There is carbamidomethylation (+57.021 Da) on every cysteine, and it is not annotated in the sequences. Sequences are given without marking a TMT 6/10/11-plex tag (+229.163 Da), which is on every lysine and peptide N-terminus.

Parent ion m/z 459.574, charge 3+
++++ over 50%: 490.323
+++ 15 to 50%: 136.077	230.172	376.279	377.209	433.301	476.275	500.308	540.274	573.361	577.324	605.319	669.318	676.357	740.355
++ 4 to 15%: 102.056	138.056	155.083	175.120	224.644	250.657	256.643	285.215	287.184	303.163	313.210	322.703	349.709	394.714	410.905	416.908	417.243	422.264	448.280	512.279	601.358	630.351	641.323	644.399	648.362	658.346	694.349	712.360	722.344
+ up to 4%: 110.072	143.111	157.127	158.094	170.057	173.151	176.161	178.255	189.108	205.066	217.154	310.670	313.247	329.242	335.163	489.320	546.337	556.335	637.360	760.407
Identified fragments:
m/z 102.056: E immonium
m/z 136.077: Y immonium
m/z 205.066: internal M[+15.9949]G
m/z 217.154: y2++
m/z 230.172: whole tag
m/z 310.670: y4-NH3++
m/z 376.279: y1+
m/z 377.209: b1+
m/z 433.301: y2+
m/z 476.275: b2-CH4SO+
m/z 490.323: y3+
m/z 512.279: a2+
m/z 540.274: b2+
m/z 573.361: y4-CH4SO+
m/z 605.319: b3-CH4SO+
m/z 637.360: y4+
m/z 641.323: a3+
m/z 644.399: y5-CH4SO+
m/z 669.318: b3+
m/z 676.357: b4-CH4SO+
m/z 712.360: a4+
m/z 722.344: b4-H2O+
m/z 740.355: b4+
Best hit: M[+15.9949]YEAM[+15.9949]GGK
How sure: very high
Modifications: oxidation on M1 and oxidation on M5
Monoisotopic mass: 1375.6882 Da
Explained intensity: 67%
Cleavages seen: 7 of 7
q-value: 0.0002
Protein: LUD domain-containing protein (Dhaf_3261, B8G1M7)
Location: 48-55

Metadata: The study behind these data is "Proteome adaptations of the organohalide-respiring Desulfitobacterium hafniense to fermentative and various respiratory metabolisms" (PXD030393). The material is from Desulfitobacterium hafniense DCB-2. Sample details: strain: DCB-2; material: cells; extract: OFF-Gel peptide fraction; fraction: 07. Peptides were produced with trypsin as the protease. The fragmentation method was HCD, and the measurements were made on Orbitrap Fusion Lumos.